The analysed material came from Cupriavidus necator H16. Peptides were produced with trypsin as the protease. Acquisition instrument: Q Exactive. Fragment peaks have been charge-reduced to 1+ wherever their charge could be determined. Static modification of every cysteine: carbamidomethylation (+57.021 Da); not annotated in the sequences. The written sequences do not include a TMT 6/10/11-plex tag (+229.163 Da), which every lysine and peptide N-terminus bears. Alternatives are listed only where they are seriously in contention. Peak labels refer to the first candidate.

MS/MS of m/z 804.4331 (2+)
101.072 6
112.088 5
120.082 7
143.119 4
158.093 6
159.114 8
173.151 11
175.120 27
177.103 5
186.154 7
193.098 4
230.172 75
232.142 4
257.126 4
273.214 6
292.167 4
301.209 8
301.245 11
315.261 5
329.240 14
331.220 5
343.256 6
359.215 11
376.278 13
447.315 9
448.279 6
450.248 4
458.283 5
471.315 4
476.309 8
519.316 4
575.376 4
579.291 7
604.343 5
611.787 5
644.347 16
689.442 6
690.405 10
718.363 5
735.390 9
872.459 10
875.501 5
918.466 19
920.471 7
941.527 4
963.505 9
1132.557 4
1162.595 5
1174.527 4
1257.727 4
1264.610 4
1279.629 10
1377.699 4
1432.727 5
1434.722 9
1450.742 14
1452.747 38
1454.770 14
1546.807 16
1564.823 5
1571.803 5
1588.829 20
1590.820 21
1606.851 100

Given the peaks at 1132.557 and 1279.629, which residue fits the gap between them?
A gap of 147.072 fits phenylalanine (F), residue mass 147.068.

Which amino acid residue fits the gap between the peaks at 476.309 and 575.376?
The distance between the peaks is 99.067, which fits the residue mass of valine (V), 99.068.

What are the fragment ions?
175.120: y1 +R
604.343: y6
918.466: y9 +GQE
1132.557: y11 +VD
1279.629: y12 +F
329.240: b1 +V
476.309: b2 +F
575.376: b3 +V
690.405: b4 +D
1162.595: b9
158.093: y1-NH3
301.245: a1
101.072: immonium Q
112.088: immonium R-NH3
120.082: immonium F
230.172: whole tag

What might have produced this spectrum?
1) VFVDGQEGTTGLR (0.99)

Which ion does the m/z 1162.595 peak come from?
m/z 1162.595 represents b9, namely the first 9 residues (VFVDGQEGT), charge 1+.

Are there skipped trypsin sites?
The peptide contains none.